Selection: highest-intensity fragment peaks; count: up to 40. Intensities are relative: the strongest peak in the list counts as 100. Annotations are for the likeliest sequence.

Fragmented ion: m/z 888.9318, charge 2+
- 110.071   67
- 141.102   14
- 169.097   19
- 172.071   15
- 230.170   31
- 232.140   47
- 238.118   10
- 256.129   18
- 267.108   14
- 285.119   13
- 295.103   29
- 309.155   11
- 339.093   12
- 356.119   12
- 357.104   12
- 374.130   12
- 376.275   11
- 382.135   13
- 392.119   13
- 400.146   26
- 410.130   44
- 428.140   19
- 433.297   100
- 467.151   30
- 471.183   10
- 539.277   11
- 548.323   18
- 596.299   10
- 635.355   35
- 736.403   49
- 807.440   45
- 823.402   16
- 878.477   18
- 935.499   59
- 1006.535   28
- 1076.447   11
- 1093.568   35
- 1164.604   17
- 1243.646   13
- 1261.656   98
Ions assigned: 433.297 (y2) | 1261.656 (y12) | 935.499 (y8) | 736.403 (y5) | 807.440 (y6) | 635.355 (y4) | 1093.568 (y10) | 230.170 (cleaved tag) | 1006.535 (y9) | 169.097 (int(AP)) | 428.140 (b5-NH3) | 878.477 (y7) | 256.129 (int(PAS)) | 548.323 (y3) | 1164.604 (y11) | 823.402 (y17-NH3^2+) | 172.071 (b2) | 141.102 (int(AP-CO)) | 1243.646 (y12-H2O) | 356.119 (b4-H2O) | 357.104 (b4-NH3) | 374.130 (b4) | 376.275 (y1) | 238.118 (int(PAS-H2O))
Matches:
#1 NGSDAAPASAGAATSDGK(tmt) (prob. 0.99)
Modified residues: a TMT 6/10/11-plex tag on K18; Calculated monoisotopic mass: 1775.8489 Da; Share of listed intensity explained: 66%; Bonds covered: 14 of 17; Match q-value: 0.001; Observed mass: 1775.849 Da

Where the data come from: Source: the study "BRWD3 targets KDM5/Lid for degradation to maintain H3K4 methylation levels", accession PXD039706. The biological source of the sample is Drosophila melanogaster. The study asks how the Cul4-DDB1 substrate receptor BRWD3 controls H3K4 methylation in Drosophila. Anti-HA immunoprecipitates from embryos expressing BRWD3-HA and from Oregon-R control embryos (three biological replicates each) were TMT-labelled, pooled and analysed together to find BRWD3 interactors. Conditions of this sample: material: embryos; time: 18-24 h after egg laying; extract: anti-HA immunoprecipitation; mixed conditions: BRWD3-HA IP and Oregon-R control IP, 3 replicates each. The proteins underwent trypsin digestion. Run on Orbitrap Fusion, fragmented with HCD.